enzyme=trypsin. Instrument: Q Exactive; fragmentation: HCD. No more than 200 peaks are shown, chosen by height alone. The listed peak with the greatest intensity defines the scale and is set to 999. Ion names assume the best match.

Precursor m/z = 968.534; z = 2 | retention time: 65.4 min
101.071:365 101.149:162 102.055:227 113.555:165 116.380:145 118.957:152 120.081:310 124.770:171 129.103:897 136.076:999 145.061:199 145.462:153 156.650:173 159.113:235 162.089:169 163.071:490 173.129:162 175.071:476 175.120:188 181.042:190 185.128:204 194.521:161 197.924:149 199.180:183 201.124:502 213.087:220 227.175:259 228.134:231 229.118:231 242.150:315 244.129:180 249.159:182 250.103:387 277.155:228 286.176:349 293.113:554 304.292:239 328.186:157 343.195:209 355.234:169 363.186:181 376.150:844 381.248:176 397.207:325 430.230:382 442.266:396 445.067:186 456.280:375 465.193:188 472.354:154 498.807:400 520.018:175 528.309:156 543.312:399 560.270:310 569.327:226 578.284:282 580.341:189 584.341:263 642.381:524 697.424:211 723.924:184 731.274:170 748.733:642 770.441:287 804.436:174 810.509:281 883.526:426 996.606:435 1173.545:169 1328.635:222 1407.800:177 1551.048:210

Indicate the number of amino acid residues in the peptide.
Residues: 18.

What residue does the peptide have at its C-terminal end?
Glycine, G.

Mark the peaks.
y2 +SG 163.071, y3 +S 250.103, y4 +L 363.186, b4 430.230, b5 +L 543.312, b6 +V 642.381, b7 +Q 770.441, b8 +L 883.526, b9 +L 996.606, b9²⁺ 498.807, b10²⁺ +Y 580.341, y2-H2O 145.061, a2 159.113, int. TAL 286.176, int. DLV 328.186, int. VKD 343.195, int. QLL 355.234, int. VKDL 456.280, imm(Q) 101.071, imm(E) 102.055, imm(Y) 136.076

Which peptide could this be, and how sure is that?
SVKDLVQLLYETALLSSG
Estimated probability: 0.99
Competing matches: n/a